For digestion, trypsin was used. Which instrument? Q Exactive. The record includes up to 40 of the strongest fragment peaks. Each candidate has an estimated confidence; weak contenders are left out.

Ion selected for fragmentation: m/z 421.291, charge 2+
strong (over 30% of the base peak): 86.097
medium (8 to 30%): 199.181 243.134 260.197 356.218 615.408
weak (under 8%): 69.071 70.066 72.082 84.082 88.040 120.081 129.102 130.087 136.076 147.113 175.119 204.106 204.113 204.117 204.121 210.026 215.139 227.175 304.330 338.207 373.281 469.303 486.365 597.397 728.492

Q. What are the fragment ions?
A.
84.082,Imm-K-NH3
86.097,Imm-L/I
129.102,y1-H2O
130.087,y1-NH3
147.113,y1
199.181,a2
215.139,int. IE-CO
227.175,b2
243.134,int. IE
260.197,y2
338.207,b3-H2O
356.218,b3
373.281,y3
469.303,b4
486.365,y4
597.397,y5-H2O
615.408,y5
728.492,y6

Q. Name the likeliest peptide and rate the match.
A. IIEILLK (90%); alternatively LIELILK (5%)
I/L variants: identical fragment masses.

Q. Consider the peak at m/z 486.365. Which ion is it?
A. m/z 486.365 is assigned as y4, that is, the last 4 residues (ILLK), charge 1+.

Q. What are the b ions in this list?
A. b2, b3 and b4.

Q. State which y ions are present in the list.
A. y1, y2, y3, y4, y5 and y6.